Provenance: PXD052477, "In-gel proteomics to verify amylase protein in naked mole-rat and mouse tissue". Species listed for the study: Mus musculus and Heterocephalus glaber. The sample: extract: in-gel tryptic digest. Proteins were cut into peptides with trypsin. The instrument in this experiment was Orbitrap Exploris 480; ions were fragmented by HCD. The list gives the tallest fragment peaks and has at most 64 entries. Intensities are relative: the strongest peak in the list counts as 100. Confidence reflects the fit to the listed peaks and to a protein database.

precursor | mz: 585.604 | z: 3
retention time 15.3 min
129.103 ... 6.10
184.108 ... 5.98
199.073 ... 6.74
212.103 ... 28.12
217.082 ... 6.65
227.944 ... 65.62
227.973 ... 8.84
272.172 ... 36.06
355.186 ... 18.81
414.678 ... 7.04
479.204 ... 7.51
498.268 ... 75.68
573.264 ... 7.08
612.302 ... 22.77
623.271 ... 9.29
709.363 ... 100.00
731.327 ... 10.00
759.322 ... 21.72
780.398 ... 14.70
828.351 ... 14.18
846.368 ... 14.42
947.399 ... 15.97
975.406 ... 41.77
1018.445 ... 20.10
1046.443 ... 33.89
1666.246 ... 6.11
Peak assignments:
y2 +PR	272.172
y4 +PE	498.268
y5 +N	612.302
y6 +P	709.363
y6 2+	355.186
y7 +A	780.398
b2 +ES	217.082
b5 +RAE	573.264
b7 +GE	759.322
b8 +S	846.368
b9 +E	975.406
b10 +A	1046.443
b2-H2O	199.073
b8-H2O	828.351
b8-H2O 2+	414.678
b9-H2O 2+	479.204
a10	1018.445
int. PN-CO	184.108
int. PN	212.103
Proposed peptides:
1. ESRAEGESEAPNPEPR: 0.99
Elemental formula: C70H111N23O30
Explained intensity: 80%
Cleavages seen: 9 of 15
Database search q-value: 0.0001
Protein match: Serine and arginine-rich splicing factor 4 (Srsf4, Q542V3)
Protein positions: 423-438
Protein's organism: Mus musculus
Order taken from the database: E1-S2, R3-E5, G6-E7, P13-E14, P15-R16